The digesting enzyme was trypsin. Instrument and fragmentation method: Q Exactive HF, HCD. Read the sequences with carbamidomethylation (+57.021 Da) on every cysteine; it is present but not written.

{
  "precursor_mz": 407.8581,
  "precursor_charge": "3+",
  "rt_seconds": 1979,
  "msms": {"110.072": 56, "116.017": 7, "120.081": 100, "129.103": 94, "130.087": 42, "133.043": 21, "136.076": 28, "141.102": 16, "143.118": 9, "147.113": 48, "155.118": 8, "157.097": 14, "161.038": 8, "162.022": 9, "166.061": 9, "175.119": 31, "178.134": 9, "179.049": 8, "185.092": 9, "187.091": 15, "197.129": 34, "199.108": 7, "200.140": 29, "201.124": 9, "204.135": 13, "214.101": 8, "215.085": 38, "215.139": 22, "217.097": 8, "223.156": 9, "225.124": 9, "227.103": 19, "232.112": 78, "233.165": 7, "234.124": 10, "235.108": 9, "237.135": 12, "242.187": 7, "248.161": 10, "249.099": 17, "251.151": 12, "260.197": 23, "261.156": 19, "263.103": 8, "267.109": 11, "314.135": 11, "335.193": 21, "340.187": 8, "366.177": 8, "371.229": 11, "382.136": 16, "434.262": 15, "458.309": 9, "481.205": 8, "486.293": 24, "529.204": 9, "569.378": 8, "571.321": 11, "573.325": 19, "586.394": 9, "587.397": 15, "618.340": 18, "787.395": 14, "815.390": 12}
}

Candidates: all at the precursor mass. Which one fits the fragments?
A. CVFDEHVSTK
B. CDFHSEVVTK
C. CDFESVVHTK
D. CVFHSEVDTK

Pick A, CVFDEHVSTK. Matches among the b and y ions: 6 for A, 2 for B, 2 for C and 3 for D.

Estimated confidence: 99%
Peak labels: Imm-H 110.07, Imm-F 120.08, y1-H2O 129.10, y1-NH3 130.09, a1 133.04, y1 147.11, a2 232.11, y2 248.16, y3 335.19, int(EHV) 366.18, int(DEH) 382.14, y4 434.26, int(DEHV) 481.21, int(FDEH) 529.20, y5 571.32, y7 815.39